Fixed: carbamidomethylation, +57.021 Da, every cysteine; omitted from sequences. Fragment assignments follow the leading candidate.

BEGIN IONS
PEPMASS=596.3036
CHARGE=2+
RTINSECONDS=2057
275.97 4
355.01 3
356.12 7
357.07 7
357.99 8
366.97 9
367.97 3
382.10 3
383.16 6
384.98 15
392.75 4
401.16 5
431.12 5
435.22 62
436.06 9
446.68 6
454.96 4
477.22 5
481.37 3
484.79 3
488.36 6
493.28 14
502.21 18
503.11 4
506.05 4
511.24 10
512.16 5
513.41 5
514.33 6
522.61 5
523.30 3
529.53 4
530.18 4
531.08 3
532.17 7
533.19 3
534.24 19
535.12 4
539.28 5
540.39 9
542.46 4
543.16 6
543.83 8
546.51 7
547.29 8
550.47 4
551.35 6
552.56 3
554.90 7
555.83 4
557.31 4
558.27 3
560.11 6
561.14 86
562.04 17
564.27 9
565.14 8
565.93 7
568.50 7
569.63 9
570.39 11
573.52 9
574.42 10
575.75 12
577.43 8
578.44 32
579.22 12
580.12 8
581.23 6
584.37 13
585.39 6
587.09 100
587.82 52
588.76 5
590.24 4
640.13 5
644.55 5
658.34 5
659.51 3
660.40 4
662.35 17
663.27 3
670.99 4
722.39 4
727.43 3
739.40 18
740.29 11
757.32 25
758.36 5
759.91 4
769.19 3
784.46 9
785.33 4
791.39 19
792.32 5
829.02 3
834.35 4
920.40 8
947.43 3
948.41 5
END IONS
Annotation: y3 435.22, y4 534.24, y5 662.35, y6 791.39, y7 920.40, y8++ 511.24, b4 401.16, b5 530.18, b6 658.34, b7 757.32, b4-H2O 383.16, b7-H2O 739.40, a5 or y8-H2O++ 502.21, prec-H2O++ 587.09, y3 isotope 436.06, y4 isotope 535.12, b6 isotope 659.51, y5 isotope 663.27, b7 isotope 758.36, y6 isotope 792.32
Best match: LGTEEQVPYR
Conf.: very strong
Next best: none close
Chemical formula: C52H82N14O18
Monoisotopic mass: 1190.5932 Da
Mass error: -0.4 ppm
Share of listed intensity explained: 35%
Bond coverage: 6 of 9
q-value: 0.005
Measured neutral mass: 1190.593 Da
Order taken from the database: L1-G2, P8-R10

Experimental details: For digestion, trypsin was used. Fragmentation = CID. Fragment tolerance: 0.5 m/z.